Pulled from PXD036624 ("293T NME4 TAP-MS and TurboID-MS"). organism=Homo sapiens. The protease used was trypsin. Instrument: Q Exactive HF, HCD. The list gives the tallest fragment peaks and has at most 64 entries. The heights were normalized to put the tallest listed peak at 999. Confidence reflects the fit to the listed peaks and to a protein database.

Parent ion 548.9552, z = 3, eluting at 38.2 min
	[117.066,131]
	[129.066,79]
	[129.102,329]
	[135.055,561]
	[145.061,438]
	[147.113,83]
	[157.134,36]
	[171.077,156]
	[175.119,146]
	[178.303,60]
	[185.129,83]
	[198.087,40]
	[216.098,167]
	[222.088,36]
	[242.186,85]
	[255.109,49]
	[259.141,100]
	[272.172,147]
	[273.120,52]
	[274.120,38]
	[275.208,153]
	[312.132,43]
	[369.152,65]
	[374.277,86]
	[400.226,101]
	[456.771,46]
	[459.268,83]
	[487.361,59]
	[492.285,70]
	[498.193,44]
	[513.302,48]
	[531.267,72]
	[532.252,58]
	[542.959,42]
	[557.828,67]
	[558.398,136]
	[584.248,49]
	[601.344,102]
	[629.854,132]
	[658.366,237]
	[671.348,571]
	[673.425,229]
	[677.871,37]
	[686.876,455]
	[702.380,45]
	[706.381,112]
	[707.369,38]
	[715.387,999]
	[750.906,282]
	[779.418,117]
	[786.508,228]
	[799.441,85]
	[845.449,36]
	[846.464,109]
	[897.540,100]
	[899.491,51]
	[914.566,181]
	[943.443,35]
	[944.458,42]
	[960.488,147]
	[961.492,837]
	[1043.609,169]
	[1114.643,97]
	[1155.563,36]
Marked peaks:
mz,ion
147.113,y1
275.208,y2
374.277,y3
487.361,y4
558.398,y5
673.425,y6
786.508,y7
914.566,y8
1043.609,y9
1114.643,y10
557.828,y10^2
601.344,y11^2
629.854,y12^2
658.366,y13^2
686.876,y14^2
715.387,y15^2
750.906,y16^2
779.418,y17^2
145.061,b2
216.098,b3
273.120,b4
129.102,y1-18
897.540,y8-17
513.302,y9-18^2
677.871,y14-18^2
706.381,y15-18^2
198.087,b3-18
255.109,b4-18
312.132,b5-18
369.152,b6-18
584.248,b9-18
117.066,a2
542.959,prec-18^3
129.066,internal-GA
157.134,internal-AL-28
185.129,internal-AL
Rank 1: SGAGGGGSAEQLDALVKK, probability 99%
PTMs: none | Bond coverage: 17 of 17 | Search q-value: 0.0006 | Protein match: Glutaredoxin-related protein 5, mitochondrial (GLRX5, Q86SX6) | Cleavage: one end was not made by the enzyme